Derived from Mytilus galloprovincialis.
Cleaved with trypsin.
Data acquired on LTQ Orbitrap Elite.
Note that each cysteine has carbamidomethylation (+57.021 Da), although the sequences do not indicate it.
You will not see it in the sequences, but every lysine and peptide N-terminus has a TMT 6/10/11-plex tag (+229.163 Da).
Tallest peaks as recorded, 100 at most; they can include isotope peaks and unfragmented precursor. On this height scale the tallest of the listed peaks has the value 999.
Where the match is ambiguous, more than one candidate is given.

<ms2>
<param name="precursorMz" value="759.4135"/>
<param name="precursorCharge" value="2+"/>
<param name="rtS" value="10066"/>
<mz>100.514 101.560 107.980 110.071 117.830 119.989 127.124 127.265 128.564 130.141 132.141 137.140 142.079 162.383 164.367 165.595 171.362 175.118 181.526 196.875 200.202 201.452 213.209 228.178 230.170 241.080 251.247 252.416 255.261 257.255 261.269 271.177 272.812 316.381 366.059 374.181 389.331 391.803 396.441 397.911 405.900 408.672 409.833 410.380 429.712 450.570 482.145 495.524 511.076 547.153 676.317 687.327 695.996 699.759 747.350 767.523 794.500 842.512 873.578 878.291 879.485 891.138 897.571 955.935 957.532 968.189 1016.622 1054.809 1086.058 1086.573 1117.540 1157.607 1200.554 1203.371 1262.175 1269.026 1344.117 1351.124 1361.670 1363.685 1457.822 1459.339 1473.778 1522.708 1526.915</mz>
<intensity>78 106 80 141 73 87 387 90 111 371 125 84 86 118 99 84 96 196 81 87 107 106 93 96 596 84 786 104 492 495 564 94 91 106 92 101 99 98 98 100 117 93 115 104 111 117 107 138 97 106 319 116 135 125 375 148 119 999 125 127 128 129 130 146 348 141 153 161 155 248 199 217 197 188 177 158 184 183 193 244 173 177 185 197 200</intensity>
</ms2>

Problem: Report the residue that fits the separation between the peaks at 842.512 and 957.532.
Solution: The interval measures 115.020 and matches asparagine (N) with deamidation, residue mass 115.027.

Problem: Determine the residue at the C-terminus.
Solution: R (arginine).

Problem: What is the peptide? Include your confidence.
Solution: MAEN(+0.98)ALQELLR 99%

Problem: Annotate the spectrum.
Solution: y1 (175.118); y7 (842.512); y8 (957.532); y9 (1086.573); y10 (1157.607); b4 (676.317); b5 (747.350); b8 (1117.540); y2-NH3 (271.177); intact tag (230.170); reporter ion (127.124); reporter ion (130.141)

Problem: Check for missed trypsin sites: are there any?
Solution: Zero missed sites.

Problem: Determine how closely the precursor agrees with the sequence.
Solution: Expected m/z 759.4134; deviation +0.1 ppm.